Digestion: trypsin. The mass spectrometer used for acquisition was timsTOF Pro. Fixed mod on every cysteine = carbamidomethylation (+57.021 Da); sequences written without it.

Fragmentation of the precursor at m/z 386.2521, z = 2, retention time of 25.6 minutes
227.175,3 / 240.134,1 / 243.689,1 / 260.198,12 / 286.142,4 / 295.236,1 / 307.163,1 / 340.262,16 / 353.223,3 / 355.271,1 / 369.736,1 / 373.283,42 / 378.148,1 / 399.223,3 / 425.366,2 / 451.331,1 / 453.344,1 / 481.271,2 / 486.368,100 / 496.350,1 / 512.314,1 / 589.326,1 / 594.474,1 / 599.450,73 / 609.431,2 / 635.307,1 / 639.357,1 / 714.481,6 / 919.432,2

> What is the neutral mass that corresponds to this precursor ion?
770.490 Da, found by subtracting 1.00728 from the m/z and multiplying the difference by 2.

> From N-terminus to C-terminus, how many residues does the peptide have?
7 residues long.

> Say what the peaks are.
260.198: y2 +LK, 373.283: y3 +L, 486.368: y4 +I, 243.689: y4^2, 599.450: y5 +I, 714.481: y6 +D, 286.142: b3 +GDI, 399.223: b4 +I, 512.314: b5 +L, 355.271: y3-18, 227.175: internal-II, 340.262: internal-IIL, 453.344: internal-IILL

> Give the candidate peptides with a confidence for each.
GDIILLK [very strong]